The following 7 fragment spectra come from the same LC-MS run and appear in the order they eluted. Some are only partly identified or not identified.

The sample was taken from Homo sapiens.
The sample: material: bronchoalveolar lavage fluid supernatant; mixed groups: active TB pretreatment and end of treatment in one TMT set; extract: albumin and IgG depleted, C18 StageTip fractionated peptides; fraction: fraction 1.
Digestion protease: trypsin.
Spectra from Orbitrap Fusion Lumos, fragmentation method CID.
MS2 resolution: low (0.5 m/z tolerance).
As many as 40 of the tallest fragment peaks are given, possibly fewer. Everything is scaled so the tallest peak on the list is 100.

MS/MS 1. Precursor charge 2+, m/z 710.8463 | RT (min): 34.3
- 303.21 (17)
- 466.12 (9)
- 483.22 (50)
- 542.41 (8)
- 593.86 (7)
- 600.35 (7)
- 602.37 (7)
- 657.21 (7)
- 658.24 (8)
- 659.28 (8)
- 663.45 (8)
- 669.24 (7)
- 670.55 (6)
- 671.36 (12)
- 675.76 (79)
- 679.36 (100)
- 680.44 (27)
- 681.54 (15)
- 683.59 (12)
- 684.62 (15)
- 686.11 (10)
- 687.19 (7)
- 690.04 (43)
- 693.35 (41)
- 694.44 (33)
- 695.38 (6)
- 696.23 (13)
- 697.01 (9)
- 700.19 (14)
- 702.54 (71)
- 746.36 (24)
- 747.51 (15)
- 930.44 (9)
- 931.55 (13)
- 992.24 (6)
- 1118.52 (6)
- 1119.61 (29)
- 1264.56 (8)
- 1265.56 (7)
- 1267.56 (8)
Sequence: [TMT6plex]-SLSGGDQEDAGR
P(correct): 0.25
Measured neutral mass: 1419.678 Da
Identified fragments: 303.21 = y3 | 746.36 = b6 | 1118.52 = b9 | 657.21 = y6-H2O | 658.24 = y6-NH3 | 747.51 = b6 isotope

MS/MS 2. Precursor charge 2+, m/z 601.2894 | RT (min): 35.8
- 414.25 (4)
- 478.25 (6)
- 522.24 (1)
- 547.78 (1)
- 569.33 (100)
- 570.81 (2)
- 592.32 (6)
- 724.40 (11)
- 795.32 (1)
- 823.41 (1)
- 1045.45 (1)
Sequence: [TMT6plex]-YESDVM[Oxidation]GR
P(correct): 0.90
Molecular formula: C47[13C]4H81N12[15N]O18S
Bond coverage: 3 of 7
Measured neutral mass: 1200.564 Da
Cleavage: one end was not made by the enzyme
Residues whose order the peaks leave open: Y1-E2, S3-D4, M6-R8
Identified fragments: 478.25 = y4 | 522.24 = b2 | 724.40 = b4 | 823.41 = b5

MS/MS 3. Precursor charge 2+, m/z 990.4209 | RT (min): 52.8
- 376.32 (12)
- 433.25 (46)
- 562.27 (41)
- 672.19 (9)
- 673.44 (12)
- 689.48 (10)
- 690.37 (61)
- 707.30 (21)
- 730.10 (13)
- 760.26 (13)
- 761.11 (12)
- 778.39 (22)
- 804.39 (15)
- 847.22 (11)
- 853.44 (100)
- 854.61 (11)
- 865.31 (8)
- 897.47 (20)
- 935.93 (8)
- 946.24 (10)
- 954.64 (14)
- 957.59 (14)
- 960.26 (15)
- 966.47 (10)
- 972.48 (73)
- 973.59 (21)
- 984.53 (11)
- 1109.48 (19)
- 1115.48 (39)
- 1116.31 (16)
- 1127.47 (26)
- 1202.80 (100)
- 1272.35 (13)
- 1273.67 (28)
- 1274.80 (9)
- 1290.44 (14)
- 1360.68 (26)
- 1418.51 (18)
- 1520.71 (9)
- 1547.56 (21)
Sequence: ADGESC[Carbamidomethyl]SASMMYQEGK[TMT6plex]
P(correct): 0.99
Molecular formula: C76[13C]4H127N20[15N]O31S3
Bond coverage: 13 of 15
Measured neutral mass: 1978.827 Da
Residues whose order the peaks leave open: A1-D2, G3-E4
Identified fragments: 376.32 = y1 | 433.25 = y2 | 562.27 = y3 | 690.37 = y4 | 853.44 = y5 | 984.53 = y6 | 1115.48 = y7 | 1202.80 = y8 | 1273.67 = y9 | 1360.68 = y10 | 1520.71 = y11 | 804.39 = y12^2 | 897.47 = y14^2 | 707.30 = b7 | 778.39 = b8 | 865.31 = b9 | 1127.47 = b11 | 1290.44 = b12 | 1418.51 = b13 | 1547.56 = b14 | 673.44 = y4-NH3 | 966.47 = y6-H2O | 760.26 = b8-H2O | 847.22 = b9-H2O | 1109.48 = b11-H2O | 1272.35 = b12-H2O | 854.61 = y5 isotope | 1116.31 = y7 isotope | 1274.80 = y9 isotope

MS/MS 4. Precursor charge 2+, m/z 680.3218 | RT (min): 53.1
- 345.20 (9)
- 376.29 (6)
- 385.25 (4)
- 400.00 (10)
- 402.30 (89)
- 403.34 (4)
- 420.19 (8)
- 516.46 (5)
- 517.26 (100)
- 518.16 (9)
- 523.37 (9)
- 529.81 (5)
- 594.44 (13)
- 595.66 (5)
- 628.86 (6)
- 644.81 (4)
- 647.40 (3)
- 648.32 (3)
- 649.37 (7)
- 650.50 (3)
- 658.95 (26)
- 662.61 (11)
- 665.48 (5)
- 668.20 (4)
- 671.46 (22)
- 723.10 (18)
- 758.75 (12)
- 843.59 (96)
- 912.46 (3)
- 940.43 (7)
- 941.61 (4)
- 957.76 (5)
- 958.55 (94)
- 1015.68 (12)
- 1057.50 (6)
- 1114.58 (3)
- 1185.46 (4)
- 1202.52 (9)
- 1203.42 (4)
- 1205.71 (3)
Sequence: [TMT6plex]-DGN[Deamidated]YYDVGAR
P(correct): 0.25
Measured neutral mass: 1358.629 Da
Identified fragments: 843.59 = y7 | 958.55 = y8 | 1015.68 = y9 | 345.20 = b1 | 1057.50 = b7 | 1114.58 = b8 | 1185.46 = b9 | 402.30 = y4 or b2 | 517.26 = y5 or b3 | 662.61 = b4-H2O or y6-H2O | 671.46 = p-H2O^2

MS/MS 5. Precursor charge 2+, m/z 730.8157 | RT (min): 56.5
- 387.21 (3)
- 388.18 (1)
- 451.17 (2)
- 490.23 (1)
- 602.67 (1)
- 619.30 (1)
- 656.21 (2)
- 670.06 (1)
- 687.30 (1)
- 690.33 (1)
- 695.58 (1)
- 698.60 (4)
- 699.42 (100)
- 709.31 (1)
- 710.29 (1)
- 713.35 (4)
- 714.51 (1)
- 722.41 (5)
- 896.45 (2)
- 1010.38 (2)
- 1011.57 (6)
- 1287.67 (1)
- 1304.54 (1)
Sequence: [TMT6plex]-MEEFEDM[Oxidation]ER
P(correct): 0.70
Measured neutral mass: 1459.617 Da
Identified fragments: 451.17 = y3 | 490.23 = b2 | 619.30 = b3 | 1010.38 = b6

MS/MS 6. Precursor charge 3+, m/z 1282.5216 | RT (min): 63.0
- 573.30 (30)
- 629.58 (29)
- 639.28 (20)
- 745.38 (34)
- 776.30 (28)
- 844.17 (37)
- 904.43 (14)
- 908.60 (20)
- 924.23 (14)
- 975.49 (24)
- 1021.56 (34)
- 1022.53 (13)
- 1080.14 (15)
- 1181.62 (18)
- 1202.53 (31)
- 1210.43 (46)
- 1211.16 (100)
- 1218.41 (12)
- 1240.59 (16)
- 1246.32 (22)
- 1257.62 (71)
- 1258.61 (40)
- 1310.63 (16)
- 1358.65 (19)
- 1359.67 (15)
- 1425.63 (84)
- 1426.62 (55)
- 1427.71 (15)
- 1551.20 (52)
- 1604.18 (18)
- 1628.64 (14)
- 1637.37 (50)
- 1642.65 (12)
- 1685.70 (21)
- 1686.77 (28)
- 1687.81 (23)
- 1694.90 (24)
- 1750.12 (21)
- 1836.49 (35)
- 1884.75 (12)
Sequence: [TMT6plex]-LDDGDYLC[Carbamidomethyl]EDGC[Carbamidomethyl]QNN[Deamidated]C[Carbamidomethyl]PAC[Carbamidomethyl]TPGQAQHYEGDR
P(correct): 0.40
Alternative assignments: [TMT6plex]-LDDGDYLC[Carbamidomethyl]EDGC[Carbamidomethyl]QNNC[Carbamidomethyl]PAC[Carbamidomethyl]TPGQAQHYEGDR isolated at M+1, probability 0.25; [TMT6plex]-LDDGDYLC[Carbamidomethyl]EDGC[Carbamidomethyl]QNNC[Carbamidomethyl]PAC[Carbamidomethyl]TPGQ[Deamidated]AQHYEGDR, probability 0.10; [TMT6plex]-LDDGDYLC[Carbamidomethyl]EDGC[Carbamidomethyl]QN[Deamidated]NC[Carbamidomethyl]PAC[Carbamidomethyl]TPGQAQHYEGDR, probability 0.10
Measured neutral mass: 3844.543 Da
Identified fragments for the leading candidate: 639.28 = y5 | 776.30 = y6 | 904.43 = y7 | 975.49 = y8 | 1257.62 = y11 | 629.58 = y11^2 | 1358.65 = y12 | 1686.77 = y15 | 844.17 = y15^2 | 924.23 = y16^2 | 1211.16 = y21^2 | 1551.20 = y26^2 | 1637.37 = y28^2 | 1694.90 = y29^2 | 573.30 = b3 | 745.38 = b5 | 1021.56 = b7 | 1181.62 = b8 | 1310.63 = b9 | 1425.63 = b10 | 1642.65 = b12 | 1884.75 = b14 | 1604.18 = b26^2 | 1750.12 = b28^2 | 1836.49 = b30^2 | 1240.59 = y11-NH3 | 1685.70 = b27^2 or y29-H2O^2 | 1022.53 = b7 isotope | 1258.61 = y11 isotope | 1359.67 = y12 isotope | 1426.62 = b10 isotope | 1687.81 = y15 isotope

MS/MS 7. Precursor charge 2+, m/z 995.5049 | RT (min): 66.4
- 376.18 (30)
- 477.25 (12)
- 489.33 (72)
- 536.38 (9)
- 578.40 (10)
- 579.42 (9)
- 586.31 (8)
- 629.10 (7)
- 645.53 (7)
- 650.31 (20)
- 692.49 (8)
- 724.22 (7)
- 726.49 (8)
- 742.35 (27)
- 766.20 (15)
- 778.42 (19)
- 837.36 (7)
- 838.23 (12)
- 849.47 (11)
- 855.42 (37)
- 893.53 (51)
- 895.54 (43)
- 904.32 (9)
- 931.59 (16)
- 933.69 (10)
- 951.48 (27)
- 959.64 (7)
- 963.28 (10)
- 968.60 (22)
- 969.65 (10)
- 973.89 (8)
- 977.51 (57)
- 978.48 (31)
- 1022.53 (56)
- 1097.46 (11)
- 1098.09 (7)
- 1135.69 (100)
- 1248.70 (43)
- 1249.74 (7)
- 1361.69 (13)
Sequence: LEEEQIILEDQNC[Carbamidomethyl]K[TMT6plex]
P(correct): 0.99
Molecular formula: C81[13C]4H141N20[15N]O31S
Bond coverage: 9 of 13
Measured neutral mass: 1988.995 Da
Residues whose order the peaks leave open: L1-Q5
Identified fragments: 376.18 = y1 | 536.38 = y2 | 650.31 = y3 | 778.42 = y4 | 893.53 = y5 | 1022.53 = y6 | 1135.69 = y7 | 1248.70 = y8 | 1361.69 = y9 | 629.10 = b5 | 742.35 = b6 | 855.42 = b7 | 968.60 = b8 | 1097.46 = b9 | 724.22 = b6-H2O | 837.36 = b7-H2O | 951.48 = b8-NH3 | 969.65 = b8 isotope | 1249.74 = y8 isotope